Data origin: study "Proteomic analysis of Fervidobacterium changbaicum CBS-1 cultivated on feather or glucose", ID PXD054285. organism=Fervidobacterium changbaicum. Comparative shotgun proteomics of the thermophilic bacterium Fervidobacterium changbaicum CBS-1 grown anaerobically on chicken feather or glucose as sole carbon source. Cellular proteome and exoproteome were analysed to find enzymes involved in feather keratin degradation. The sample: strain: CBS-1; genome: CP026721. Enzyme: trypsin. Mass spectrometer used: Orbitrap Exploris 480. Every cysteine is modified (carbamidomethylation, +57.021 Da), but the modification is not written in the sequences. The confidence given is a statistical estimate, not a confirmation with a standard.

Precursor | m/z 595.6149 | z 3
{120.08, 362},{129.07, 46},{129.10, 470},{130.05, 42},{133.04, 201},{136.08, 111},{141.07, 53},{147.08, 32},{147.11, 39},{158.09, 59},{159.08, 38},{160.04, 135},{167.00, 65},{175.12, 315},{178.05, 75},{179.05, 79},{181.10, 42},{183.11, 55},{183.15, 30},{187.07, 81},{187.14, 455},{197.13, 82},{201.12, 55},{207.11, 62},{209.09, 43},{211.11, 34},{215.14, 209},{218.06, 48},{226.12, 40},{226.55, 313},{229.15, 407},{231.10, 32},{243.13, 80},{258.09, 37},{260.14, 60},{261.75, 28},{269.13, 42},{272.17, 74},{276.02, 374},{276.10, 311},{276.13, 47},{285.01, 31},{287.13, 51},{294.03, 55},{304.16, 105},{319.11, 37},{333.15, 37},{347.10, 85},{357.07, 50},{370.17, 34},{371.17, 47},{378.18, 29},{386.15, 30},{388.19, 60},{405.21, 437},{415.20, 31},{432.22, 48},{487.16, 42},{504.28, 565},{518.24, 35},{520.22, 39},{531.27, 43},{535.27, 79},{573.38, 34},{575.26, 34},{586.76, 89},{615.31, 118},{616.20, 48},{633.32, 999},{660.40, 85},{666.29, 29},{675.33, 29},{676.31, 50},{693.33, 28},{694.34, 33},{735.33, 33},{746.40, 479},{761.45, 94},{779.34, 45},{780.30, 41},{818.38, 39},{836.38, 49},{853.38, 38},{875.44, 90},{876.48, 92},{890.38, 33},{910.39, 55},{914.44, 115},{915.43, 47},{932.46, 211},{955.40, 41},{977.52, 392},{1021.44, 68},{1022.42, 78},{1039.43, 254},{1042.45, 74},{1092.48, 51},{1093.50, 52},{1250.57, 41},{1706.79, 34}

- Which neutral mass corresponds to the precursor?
  Taking the proton mass 1.00728 off the m/z and then multiplying by 3 gives 1783.823 Da.

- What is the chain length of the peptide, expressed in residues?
  15 residues long.

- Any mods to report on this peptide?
  None.

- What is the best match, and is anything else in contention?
  MKFQGTCGEIEVTER
Reliability: fairly high, 95%
Alternatives: KMFQGTCGEIEVTER, very low, 5%

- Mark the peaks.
  - F immonium, 120.08
- C(cam) immonium, 133.04
- internal-GT-H2O, 141.07
- y1-NH3+, 158.09
- internal-GT, 159.08
- y1+, 175.12
- internal-VT-H2O, 183.11
- internal-GE, 187.07
- internal-VT, 201.12
- internal-EI-CO, 215.14
- internal-CG, 218.06
- internal-TE, 231.10
- internal-EI, 243.13
- b2+, 260.14
- internal-FQ, 276.13
- y2-NH3+, 287.13
- y2+, 304.16
- internal-GTC, 319.11
- internal-FQG, 333.15
- internal-CGE, 347.10
- y3-NH3+, 388.19
- y3+, 405.21
- y4+, 504.28
- b4-NH3+, 518.24
- b9++, 520.22
- b4+, 535.27
- b5-NH3+, 575.26
- y5-H2O+, 615.31
- y5+, 633.32
- b6-H2O+, 675.33
- b6-NH3+, 676.31
- b6+, 693.33
- y6+, 746.40
- y14-H2O++, 818.38
- b7+, 853.38
- y7+, 875.44
- b8+, 910.39
- y8-NH3+, 915.43
- y8+, 932.46
- b9-H2O+, 1021.44
- b9-NH3+, 1022.42
- b9+, 1039.43
- y9+, 1092.48
- y11+, 1250.57

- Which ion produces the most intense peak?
  The identity of the m/z 633.32 peak is y5+: the last 5 residues (EVTER), charge 1+.

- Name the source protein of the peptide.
  Asp23/Gls24 family envelope stress response protein (CBS1_01495, A0AAE5X9X0), residues 6 to 20.

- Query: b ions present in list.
  b2, b4, b6, b7, b8 and b9.